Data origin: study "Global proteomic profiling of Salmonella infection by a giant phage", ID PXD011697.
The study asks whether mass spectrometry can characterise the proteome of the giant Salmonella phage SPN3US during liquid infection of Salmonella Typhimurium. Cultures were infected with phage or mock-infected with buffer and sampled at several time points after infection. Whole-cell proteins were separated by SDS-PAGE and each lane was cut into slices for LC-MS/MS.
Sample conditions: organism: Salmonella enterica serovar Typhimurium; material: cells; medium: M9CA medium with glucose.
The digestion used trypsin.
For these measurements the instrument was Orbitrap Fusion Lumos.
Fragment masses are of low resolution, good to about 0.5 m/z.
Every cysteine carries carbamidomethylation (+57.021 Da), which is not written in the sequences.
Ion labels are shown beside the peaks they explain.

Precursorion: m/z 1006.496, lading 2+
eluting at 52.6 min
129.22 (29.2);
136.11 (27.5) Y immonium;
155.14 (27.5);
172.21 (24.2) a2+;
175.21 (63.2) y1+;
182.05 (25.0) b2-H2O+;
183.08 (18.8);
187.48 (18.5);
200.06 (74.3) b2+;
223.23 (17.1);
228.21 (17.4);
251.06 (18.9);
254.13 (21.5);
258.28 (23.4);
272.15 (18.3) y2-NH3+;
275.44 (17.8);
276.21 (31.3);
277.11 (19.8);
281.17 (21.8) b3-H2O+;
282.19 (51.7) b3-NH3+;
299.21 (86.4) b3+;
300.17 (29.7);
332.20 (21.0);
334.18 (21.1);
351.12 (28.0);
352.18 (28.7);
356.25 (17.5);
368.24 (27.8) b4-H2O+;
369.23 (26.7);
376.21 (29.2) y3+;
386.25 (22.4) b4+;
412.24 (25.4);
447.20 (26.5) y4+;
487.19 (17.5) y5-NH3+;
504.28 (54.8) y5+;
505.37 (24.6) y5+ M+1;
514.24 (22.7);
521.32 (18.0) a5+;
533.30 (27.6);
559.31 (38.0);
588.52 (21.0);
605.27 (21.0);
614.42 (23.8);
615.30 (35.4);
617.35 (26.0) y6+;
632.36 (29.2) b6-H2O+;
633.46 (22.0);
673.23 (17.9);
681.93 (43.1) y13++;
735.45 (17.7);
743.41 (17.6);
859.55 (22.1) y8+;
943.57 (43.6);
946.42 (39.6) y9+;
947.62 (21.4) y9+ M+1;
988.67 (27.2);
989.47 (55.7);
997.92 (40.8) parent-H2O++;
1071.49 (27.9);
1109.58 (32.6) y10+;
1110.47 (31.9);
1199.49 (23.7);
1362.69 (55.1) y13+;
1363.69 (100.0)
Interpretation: QAVSYTPGVYSNQIGASNR 0.99
PTMs: none
Molecular formula: C86H134N26O30
Share of listed intensity explained: 47%
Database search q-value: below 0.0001